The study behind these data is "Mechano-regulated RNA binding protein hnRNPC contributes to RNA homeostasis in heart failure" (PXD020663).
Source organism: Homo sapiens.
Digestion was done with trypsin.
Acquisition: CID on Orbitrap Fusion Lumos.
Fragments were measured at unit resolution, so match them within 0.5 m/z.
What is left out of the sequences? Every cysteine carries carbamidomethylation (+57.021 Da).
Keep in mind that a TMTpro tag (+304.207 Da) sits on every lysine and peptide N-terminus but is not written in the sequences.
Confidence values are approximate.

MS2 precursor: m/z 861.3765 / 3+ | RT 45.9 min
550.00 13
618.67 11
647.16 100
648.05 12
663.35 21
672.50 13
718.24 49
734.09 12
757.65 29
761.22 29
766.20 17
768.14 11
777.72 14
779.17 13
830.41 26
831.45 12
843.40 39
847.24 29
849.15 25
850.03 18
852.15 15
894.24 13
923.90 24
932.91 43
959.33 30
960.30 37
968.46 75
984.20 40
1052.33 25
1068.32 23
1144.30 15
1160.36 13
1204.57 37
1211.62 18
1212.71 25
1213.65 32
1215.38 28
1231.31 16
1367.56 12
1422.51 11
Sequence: CQGESGEW[Oxidation]IACHEAPGGTCR (0.55); CQGESGEWIACH[Oxidation]EAPGGTCR (0.10)
These differ only in where the modification sits.
Peaks accounted for (top candidate):
550.00 y5
647.16 y6
648.05 y6 isotope
718.24 y7
761.22 b4-H2O
766.20 y13++
779.17 b4
830.41 y14++
847.24 y8
923.90 b13-H2O++
932.91 b13++
959.33 b14-H2O++
968.46 b14++
984.20 y9
1052.33 b7
1144.30 y10
1204.57 b19++
1215.38 y11
1367.56 b9